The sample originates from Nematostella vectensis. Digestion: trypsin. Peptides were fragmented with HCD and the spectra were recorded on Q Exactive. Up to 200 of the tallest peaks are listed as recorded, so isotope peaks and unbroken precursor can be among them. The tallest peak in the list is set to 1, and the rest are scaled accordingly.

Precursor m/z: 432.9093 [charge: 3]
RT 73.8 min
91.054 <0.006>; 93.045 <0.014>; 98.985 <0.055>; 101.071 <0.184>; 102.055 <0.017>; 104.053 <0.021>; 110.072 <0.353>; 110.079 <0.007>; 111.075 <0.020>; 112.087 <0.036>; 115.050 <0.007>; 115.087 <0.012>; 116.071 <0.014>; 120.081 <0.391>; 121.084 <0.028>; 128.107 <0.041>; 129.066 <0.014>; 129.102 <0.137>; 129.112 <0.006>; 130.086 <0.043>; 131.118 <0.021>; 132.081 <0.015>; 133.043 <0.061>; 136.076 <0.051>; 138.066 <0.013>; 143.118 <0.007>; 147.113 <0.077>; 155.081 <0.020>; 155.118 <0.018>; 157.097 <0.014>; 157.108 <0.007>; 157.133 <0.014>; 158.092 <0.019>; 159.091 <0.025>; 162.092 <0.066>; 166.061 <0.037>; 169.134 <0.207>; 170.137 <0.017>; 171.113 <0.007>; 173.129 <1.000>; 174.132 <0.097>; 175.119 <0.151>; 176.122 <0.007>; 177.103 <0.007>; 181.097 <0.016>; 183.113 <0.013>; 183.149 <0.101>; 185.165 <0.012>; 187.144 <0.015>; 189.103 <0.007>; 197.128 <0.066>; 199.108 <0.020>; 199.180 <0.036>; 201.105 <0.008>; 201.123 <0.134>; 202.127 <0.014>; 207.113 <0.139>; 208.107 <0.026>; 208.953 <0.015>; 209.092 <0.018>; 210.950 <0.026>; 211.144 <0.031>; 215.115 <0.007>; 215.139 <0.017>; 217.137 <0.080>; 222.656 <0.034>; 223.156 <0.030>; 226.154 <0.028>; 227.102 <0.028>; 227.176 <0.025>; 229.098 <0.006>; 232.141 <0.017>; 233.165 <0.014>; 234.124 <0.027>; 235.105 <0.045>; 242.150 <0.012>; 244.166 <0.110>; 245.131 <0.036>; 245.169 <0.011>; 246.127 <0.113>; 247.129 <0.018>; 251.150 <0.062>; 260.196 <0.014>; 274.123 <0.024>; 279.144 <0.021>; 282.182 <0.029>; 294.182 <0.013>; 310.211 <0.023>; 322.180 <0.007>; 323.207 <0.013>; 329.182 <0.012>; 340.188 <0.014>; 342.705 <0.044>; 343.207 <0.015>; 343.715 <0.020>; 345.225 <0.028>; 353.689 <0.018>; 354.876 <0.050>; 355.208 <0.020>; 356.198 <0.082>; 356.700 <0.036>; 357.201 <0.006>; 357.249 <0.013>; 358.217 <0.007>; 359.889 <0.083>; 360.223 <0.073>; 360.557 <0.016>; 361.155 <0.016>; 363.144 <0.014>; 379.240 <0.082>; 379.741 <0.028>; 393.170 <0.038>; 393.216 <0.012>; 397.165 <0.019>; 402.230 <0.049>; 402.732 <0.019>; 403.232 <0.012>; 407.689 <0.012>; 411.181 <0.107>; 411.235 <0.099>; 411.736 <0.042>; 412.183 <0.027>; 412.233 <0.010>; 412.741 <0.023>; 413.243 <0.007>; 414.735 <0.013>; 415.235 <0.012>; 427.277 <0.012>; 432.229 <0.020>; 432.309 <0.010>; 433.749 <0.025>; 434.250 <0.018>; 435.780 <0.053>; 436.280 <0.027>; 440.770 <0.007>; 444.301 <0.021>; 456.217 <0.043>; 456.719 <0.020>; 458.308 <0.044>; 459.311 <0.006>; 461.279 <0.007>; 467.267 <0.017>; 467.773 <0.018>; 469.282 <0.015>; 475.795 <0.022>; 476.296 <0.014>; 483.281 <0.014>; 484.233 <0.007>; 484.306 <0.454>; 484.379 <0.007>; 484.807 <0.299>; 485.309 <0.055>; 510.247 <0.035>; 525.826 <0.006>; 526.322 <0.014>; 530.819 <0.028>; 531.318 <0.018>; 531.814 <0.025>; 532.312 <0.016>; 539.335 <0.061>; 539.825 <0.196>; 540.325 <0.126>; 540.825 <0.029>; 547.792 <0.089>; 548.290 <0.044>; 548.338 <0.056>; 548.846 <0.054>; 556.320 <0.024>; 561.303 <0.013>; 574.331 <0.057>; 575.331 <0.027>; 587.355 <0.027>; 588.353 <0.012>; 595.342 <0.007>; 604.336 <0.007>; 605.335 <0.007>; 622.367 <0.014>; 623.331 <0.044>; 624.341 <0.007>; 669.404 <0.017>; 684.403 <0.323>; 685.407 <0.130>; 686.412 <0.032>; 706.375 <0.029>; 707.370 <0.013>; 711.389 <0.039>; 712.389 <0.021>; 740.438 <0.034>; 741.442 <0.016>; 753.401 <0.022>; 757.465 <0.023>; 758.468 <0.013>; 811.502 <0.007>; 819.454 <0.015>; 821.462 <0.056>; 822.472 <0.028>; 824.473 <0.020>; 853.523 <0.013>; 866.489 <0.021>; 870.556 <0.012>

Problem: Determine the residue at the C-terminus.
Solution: Lysine, i.e. K.

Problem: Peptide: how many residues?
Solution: Residues: 11.

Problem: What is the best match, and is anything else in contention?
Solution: FSPVLMQHIPK
Probability: 95%

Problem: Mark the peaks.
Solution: Imm-Q 101.071 | Imm-M 104.053 | Imm-H 110.072 | Imm-H isotope 111.075 | Imm-F 120.081 | Imm-F isotope 121.084 | y1-H2O 129.102 | y1-NH3 130.086 | y1 147.113 | a2 207.113 | y2-H2O 226.154 | b2 235.105 | y2 244.166 | y2 isotope 245.169 | y9+++ 354.876 | y9+++ isotope 355.208 | y3 357.249 | y4-H2O 476.296 | y8++ 483.281 | y9++ 531.814 | y9++ isotope 532.312 | y5 622.367 | y6 753.401 | y7 866.489
Likely also present: SLQPIALELRR [z=3] - y1 175.119 | b2 201.123 | b3 329.182 | y3 444.301 | y6 757.465 | y7 870.556